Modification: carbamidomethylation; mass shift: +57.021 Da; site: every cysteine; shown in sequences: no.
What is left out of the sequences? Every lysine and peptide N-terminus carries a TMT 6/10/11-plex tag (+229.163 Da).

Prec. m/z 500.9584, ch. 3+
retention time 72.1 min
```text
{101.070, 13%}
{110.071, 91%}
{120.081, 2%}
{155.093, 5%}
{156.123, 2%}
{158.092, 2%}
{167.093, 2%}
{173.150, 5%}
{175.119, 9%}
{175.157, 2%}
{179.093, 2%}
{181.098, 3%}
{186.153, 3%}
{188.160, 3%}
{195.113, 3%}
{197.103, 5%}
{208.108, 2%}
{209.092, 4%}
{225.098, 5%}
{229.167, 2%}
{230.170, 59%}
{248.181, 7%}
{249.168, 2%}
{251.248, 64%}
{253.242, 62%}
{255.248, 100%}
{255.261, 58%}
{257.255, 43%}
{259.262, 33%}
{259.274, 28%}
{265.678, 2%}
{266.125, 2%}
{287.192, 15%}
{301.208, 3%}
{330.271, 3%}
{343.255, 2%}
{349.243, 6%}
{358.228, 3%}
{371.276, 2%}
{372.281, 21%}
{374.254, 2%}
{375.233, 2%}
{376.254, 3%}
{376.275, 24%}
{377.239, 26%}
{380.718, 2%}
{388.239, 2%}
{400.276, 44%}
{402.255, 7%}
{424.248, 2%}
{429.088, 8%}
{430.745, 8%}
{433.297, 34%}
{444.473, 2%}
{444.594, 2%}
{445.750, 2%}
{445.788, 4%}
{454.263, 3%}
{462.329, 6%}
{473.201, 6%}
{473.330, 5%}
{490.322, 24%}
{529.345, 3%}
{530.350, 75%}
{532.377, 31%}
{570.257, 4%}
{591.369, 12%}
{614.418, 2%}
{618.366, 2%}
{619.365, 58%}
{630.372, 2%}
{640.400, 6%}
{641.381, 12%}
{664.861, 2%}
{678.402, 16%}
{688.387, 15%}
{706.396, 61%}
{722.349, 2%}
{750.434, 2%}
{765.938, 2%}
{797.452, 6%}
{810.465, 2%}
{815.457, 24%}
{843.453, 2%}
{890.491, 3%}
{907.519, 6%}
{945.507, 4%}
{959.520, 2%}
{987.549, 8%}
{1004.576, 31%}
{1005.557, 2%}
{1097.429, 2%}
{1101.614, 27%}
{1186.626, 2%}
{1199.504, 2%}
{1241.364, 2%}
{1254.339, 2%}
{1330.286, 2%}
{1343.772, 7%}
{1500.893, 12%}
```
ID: FLESHQPGK, near certain, 99%
PTMs: only the fixed ones
Formula: C63[13C]8H111N15[15N]2O18
Mass error: +2.1 ppm
Observed mass: 1499.853 Da
Residues whose order the peaks leave open: none
Fragment assignments:
- 110.071: immonium H
- 530.350: y3
- 706.396: b4
- 230.170: cleaved tag
- 619.365: b3
- 433.297: y2
- 377.239: b1
- 490.322: b2
- 815.457: a5
- 376.275: y1
- 678.402: a4
- 688.387: b4-H2O
- 101.070: immonium Q
- 591.369: a3
- 641.381: y4-NH3
- 349.243: a1
- 462.329: a2
- 640.400: y4-H2O
- 843.453: b5
- 265.678: y3^2
- 120.081: immonium F

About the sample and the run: The sample originates from Cyprinodon variegatus. Peptides were generated by digestion with trypsin. These spectra were measured on LTQ Orbitrap Elite.